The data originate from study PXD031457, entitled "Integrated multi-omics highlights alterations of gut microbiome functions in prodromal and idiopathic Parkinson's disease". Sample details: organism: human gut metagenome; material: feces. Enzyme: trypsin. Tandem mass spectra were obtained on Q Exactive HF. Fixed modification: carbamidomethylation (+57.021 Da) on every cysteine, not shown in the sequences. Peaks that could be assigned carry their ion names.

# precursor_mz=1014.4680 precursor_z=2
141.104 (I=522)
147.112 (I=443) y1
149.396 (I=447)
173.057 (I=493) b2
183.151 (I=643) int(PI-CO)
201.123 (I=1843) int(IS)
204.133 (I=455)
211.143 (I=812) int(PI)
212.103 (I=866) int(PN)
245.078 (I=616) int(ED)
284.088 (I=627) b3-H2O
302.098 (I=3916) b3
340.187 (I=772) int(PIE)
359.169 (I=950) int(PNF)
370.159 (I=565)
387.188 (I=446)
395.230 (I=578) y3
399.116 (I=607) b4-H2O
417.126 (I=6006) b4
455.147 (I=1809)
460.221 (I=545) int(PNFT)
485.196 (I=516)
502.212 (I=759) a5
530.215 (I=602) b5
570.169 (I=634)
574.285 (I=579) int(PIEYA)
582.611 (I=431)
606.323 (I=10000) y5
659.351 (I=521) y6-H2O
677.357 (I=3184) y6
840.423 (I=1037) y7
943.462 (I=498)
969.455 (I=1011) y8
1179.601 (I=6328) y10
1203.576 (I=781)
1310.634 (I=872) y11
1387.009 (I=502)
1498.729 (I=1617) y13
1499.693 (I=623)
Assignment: DGEDISTMPIEYAPNFTK (99%)
Modifications: none
Elemental formula: C89H134N20O32S
Mass error: +1.0 ppm
Stretches of unproven order: D1-G2, S6-T7, P9-I10, P14-N15, F16-T17